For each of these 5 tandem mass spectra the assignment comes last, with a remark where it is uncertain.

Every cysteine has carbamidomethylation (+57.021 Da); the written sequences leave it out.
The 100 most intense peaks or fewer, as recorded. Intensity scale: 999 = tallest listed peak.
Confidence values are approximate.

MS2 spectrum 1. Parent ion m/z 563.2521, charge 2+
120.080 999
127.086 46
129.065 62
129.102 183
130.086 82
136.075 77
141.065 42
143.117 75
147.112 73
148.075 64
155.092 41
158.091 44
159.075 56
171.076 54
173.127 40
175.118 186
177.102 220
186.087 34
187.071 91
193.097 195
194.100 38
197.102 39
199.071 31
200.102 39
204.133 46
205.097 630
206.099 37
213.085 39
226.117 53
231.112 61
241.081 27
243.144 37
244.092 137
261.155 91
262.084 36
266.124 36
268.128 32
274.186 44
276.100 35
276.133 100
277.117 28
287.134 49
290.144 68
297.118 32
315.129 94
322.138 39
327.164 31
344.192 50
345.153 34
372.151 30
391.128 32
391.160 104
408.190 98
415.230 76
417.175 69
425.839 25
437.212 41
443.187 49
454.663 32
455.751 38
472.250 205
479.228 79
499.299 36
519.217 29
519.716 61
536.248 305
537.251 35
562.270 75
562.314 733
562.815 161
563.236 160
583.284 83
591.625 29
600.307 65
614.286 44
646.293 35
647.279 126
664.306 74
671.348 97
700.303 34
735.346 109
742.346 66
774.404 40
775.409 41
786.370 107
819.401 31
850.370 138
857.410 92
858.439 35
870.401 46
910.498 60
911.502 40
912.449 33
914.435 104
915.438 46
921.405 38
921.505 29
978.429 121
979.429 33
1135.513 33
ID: FGADAQGAM[+15.9949]NK
ID confidence: 99%
Residues the ladder does not order: none
Fragment assignments: 147.112 y1 | 261.155 y2 | 408.190 y3 | 479.228 y4 | 536.248 y5 | 664.306 y6 | 735.346 y7 | 850.370 y8 | 921.405 y9 | 978.429 y10 | 205.097 b2 | 276.133 b3 | 391.160 b4 | 647.279 b7 | 129.102 y1-H2O | 130.086 y1-NH3 | 243.144 y2-H2O | 344.192 y3-CH4SO | 415.230 y4-CH4SO | 472.250 y5-CH4SO | 519.217 y5-NH3 | 600.307 y6-CH4SO | 671.348 y7-CH4SO | 786.370 y8-CH4SO | 417.175 y8-NH3++ | 857.410 y9-CH4SO | 914.435 y10-CH4SO | 700.303 b8-H2O | 177.102 a2 | 129.065 internal-GA | 158.091 internal-QG-CO | 159.075 internal-AD-CO | 186.087 internal-QG | 187.071 internal-AD | 200.102 internal-AQ | 244.092 internal-GAD | 262.084 internal-M[+15.9949]N | 276.100 internal-GAM[+15.9949] | 315.129 internal-DAQ | 372.151 internal-DAQG | 120.080 immonium F | 206.099 b2 isotope | 537.251 y5 isotope | 915.438 y10-CH4SO isotope | 979.429 y10 isotope

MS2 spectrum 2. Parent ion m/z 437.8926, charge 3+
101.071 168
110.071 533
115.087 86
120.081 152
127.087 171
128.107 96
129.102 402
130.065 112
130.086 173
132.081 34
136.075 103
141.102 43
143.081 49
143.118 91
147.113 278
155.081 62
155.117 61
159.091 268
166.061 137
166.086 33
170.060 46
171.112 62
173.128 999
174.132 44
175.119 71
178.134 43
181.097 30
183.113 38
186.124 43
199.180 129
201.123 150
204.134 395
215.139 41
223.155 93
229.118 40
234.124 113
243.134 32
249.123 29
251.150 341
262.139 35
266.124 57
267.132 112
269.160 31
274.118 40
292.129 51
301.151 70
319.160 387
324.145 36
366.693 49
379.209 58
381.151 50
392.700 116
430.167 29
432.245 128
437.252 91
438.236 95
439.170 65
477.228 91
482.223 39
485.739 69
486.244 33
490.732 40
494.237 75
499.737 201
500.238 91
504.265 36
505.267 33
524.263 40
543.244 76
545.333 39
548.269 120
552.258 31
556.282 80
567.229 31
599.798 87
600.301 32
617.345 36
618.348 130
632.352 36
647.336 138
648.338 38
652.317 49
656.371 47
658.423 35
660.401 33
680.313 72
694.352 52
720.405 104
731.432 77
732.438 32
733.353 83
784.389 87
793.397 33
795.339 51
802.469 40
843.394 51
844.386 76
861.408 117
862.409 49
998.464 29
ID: TVLHQDWLN[+0.9840]GK
ID confidence: 99%
Residues the ladder does not order: T1-V2
Fragment assignments: 147.113 y1 | 204.134 y2 | 319.160 y3 | 432.245 y4 | 733.353 y6 | 861.408 y7 | 998.464 y8 | 499.737 y8++ | 556.282 y9++ | 201.123 b2 | 694.352 b6 | 129.102 y1-H2O | 130.086 y1-NH3 | 186.124 y2-H2O | 301.151 y5-NH3++ | 843.394 y7-H2O | 844.386 y7-NH3 | 490.732 y8-H2O++ | 183.113 b2-H2O | 173.128 a2 | 223.155 internal-LH-CO | 229.118 internal-LN[+0.9840] | 251.150 internal-LH | 266.124 internal-HQ | 379.209 internal-LHQ | 381.151 internal-HQD | 494.237 internal-LHQD | 567.229 internal-HQDW | 101.071 immonium Q | 110.071 immonium H | 159.091 immonium W | 174.132 a2 isotope | 500.238 y8++ isotope | 862.409 y7 isotope

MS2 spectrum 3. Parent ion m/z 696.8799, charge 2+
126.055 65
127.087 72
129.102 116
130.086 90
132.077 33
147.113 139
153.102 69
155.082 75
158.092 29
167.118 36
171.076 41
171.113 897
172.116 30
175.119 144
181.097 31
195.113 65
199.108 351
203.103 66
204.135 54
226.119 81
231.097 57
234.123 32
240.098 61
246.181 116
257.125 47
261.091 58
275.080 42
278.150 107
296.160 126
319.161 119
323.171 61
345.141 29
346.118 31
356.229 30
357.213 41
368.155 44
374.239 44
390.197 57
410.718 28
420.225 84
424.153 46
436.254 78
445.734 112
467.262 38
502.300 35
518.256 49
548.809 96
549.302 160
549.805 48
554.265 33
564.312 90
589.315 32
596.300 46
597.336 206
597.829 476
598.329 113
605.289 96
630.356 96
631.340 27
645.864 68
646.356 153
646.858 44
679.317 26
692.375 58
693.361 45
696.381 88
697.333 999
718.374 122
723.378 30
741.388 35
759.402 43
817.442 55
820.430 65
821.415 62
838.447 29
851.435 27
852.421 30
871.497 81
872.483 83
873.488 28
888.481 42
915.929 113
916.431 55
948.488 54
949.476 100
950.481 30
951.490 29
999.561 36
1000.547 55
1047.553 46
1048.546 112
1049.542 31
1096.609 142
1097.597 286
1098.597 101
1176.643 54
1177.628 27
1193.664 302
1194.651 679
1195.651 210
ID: TPPPQLQ[+0.9840]QQQVK
ID confidence: 80%
Could also be: TPPPQLQQ[+0.9840]QQVK, 15%
The site of the modification is ambiguous.
Fragment assignments (first sequence): 147.113 y1 | 246.181 y2 | 374.239 y3 | 502.300 y4 | 630.356 y5 | 759.402 y6 | 872.483 y7 | 1000.547 y8 | 1097.597 y9 | 549.302 y9++ | 1194.651 y10 | 597.829 y10++ | 646.356 y11++ | 199.108 b2 | 296.160 b3 | 129.102 y1-H2O | 130.086 y1-NH3 | 356.229 y3-H2O | 357.213 y3-NH3 | 1177.628 y10-NH3 | 589.315 y10-NH3++ | 181.097 b2-H2O | 278.150 b3-H2O | 171.113 a2 | 167.118 internal-PP-CO | 195.113 internal-PP | 226.119 internal-PQ | 257.125 internal-QQ | 323.171 internal-PPQ | 420.225 internal-PPPQ | 436.254 internal-PPQL | 596.300 internal-PQLQ[+0.9840]Q | 693.361 internal-PPQLQ[+0.9840]Q | 172.116 a2 isotope | 549.805 y9++ isotope | 598.329 y10++ isotope | 646.858 y11++ isotope | 873.488 y7 isotope | 1098.597 y9 isotope | 1195.651 y10 isotope

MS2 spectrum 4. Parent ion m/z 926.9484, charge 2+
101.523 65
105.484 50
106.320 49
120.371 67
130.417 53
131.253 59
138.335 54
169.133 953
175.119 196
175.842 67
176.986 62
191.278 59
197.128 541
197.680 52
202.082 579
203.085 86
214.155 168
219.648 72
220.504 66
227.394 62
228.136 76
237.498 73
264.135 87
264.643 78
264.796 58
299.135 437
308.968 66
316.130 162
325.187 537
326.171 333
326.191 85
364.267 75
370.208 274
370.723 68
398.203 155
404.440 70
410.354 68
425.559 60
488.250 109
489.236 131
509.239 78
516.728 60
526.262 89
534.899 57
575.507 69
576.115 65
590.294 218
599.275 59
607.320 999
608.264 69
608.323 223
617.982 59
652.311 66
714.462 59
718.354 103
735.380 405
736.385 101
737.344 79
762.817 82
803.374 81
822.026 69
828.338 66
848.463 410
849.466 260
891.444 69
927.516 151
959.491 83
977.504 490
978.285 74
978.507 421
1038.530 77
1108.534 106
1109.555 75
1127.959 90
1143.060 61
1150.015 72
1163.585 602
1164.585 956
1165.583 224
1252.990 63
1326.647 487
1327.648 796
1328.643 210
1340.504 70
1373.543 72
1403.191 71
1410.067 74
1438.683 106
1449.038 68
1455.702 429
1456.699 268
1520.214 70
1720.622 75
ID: SNPVQ[+0.9840]YWEIQPSTFR
ID confidence: 98%
Residues the ladder does not order: S1-N2, P11-F14
Fragment assignments: 175.119 y1 | 607.320 y5 | 735.380 y6 | 848.463 y7 | 977.504 y8 | 1163.585 y9 | 1326.647 y10 | 1455.702 y11 | 202.082 b2 | 299.135 b3 | 398.203 b4 | 590.294 y5-NH3 | 718.354 y6-NH3 | 959.491 y8-H2O | 509.239 b5-H2O | 370.208 a4 | 326.171 internal-PVQ[+0.9840] | 489.236 internal-PVQ[+0.9840]Y | 203.085 b2 isotope | 608.323 y5 isotope | 736.385 y6 isotope | 849.466 y7 isotope | 978.507 y8 isotope | 1456.699 y11 isotope

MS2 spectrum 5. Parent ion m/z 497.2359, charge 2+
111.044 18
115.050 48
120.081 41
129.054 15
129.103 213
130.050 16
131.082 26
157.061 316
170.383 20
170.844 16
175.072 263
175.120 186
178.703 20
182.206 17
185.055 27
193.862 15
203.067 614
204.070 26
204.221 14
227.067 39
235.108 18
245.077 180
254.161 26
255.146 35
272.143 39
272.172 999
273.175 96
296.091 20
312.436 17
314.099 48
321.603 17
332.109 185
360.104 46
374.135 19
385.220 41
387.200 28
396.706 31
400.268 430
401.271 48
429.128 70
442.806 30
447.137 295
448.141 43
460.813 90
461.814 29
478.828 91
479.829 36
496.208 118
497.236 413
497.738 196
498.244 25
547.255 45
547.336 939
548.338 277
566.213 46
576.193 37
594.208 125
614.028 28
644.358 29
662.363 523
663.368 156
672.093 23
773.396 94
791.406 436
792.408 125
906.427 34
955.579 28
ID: SDEDFKPR
ID confidence: 99%
Residues the ladder does not order: none
Fragment assignments: 175.120 y1 | 272.172 y2 | 400.268 y3 | 547.336 y4 | 662.363 y5 | 791.406 y6 | 906.427 y7 | 203.067 b2 | 332.109 b3 | 447.137 b4 | 594.208 b5 | 254.161 y2-H2O | 255.146 y2-NH3 | 644.358 y5-H2O | 773.396 y6-H2O | 387.200 y6-H2O++ | 185.055 b2-H2O | 314.099 b3-H2O | 429.128 b4-H2O | 576.193 b5-H2O | 175.072 a2 | 566.213 a5 | 497.236 precursor++ | 227.067 internal-DE-H2O | 245.077 internal-DE | 360.104 internal-DED | 120.081 immonium F | 204.070 b2 isotope | 273.175 y2 isotope | 401.271 y3 isotope | 448.141 b4 isotope | 497.738 precursor++ isotope | 498.244 precursor++ 2nd isotope | 548.338 y4 isotope | 663.368 y5 isotope | 792.408 y6 isotope

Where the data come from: The sample comes from Homo sapiens. Dissociation method: HCD.